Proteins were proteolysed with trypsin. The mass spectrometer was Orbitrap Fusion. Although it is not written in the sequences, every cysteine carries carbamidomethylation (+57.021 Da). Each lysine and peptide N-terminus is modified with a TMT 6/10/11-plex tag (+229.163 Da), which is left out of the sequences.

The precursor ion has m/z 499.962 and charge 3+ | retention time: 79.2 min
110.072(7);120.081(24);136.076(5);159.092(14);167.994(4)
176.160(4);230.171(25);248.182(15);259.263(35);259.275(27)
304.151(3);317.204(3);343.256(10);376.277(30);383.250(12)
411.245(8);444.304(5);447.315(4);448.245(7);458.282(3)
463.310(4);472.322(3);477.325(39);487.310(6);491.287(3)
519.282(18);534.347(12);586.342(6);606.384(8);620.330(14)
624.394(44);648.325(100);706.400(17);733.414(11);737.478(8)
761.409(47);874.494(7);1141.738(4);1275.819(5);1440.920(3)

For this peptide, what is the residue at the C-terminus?
Lysine, i.e. K.

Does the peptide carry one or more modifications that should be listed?
Negative.

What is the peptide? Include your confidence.
SMAEIIFTK
Reliability: 99%

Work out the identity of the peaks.
120.081: immonium F
230.171: whole tag
317.204: b1
376.277: y1
448.245: b2
477.325: y2
491.287: a3
519.282: b3
606.384: y3-H2O
620.330: a4
624.394: y3
648.325: b4
733.414: a5
737.478: y4
761.409: b5
874.494: b6

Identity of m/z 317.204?
m/z 317.204 is assigned as b1, that is, the first residue (S), charge 1+.

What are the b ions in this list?
b1, b2, b3, b4, b5 and b6.

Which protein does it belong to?
Cysteine desulfurase SufS (sufS, O32164), residues 82 to 90.

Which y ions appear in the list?
y1, y2, y3 and y4.